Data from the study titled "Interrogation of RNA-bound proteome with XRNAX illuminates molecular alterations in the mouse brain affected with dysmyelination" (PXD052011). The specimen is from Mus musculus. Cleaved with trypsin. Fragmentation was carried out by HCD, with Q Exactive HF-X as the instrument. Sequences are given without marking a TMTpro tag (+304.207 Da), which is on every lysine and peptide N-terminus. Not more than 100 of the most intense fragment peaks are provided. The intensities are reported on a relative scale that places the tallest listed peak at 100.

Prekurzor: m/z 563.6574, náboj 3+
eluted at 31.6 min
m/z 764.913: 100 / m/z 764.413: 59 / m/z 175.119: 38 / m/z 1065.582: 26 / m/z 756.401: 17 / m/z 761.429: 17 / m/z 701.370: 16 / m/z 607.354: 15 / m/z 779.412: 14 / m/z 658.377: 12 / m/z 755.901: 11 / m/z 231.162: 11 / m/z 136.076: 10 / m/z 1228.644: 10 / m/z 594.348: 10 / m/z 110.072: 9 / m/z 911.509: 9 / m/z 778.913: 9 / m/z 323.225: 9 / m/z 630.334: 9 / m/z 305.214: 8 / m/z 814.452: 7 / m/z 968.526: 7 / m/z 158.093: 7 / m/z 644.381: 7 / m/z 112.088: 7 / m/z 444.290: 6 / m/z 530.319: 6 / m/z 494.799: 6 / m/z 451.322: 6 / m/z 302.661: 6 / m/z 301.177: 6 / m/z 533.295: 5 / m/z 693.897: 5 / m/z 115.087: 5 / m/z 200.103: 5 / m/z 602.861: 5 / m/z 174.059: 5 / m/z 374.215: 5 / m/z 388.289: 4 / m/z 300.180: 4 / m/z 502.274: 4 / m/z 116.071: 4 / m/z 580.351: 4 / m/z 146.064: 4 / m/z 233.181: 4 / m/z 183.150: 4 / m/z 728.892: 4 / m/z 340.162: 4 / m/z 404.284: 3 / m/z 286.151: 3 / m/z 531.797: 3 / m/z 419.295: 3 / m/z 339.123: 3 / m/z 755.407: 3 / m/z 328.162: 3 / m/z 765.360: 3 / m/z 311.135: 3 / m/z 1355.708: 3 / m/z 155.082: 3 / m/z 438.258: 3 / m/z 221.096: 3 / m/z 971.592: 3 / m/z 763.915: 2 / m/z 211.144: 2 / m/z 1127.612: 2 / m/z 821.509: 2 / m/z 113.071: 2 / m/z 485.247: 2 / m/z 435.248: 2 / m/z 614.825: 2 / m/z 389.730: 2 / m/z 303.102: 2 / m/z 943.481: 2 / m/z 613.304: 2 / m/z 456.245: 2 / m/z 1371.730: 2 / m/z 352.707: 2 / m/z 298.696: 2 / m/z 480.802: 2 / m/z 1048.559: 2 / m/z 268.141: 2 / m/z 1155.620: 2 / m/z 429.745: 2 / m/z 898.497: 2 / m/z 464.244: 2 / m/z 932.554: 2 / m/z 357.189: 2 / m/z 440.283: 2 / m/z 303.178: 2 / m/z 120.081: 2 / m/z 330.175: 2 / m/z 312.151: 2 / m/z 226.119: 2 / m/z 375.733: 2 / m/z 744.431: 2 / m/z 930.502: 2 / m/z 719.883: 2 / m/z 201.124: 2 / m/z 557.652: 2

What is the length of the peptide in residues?
The peptide has 12 residues.

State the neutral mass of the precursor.
1687.950 Da; that is (m/z − 1.00728) times 3.

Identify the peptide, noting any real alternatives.
#1 RYPGPLAQQAQR | 99%

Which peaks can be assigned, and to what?
y1	175.119
y2	303.178
y3	374.215
y4	502.274
y5	630.334
y6	701.370
y7	814.452
y8	911.509
y9	968.526
y10	1065.582
y10++	533.295
y11	1228.644
y11++	614.825
b1++	231.162
b4++	389.730
b5++	438.258
b6++	494.799
b7++	530.319
b8++	594.348
b9++	658.377
b10++	693.897
y1-NH3	158.093
y2-NH3	286.151
y3-NH3	357.189
y4-NH3	485.247
y5-NH3	613.304
y10-NH3	1048.559
b2-NH3	607.354
b3-NH3++	352.707
b4-NH3	761.429
b5-NH3++	429.745
parent-H2O+++	557.652
AQQ internal	328.162
imm R-NH3	112.088
imm Y	136.076
intact tag	305.214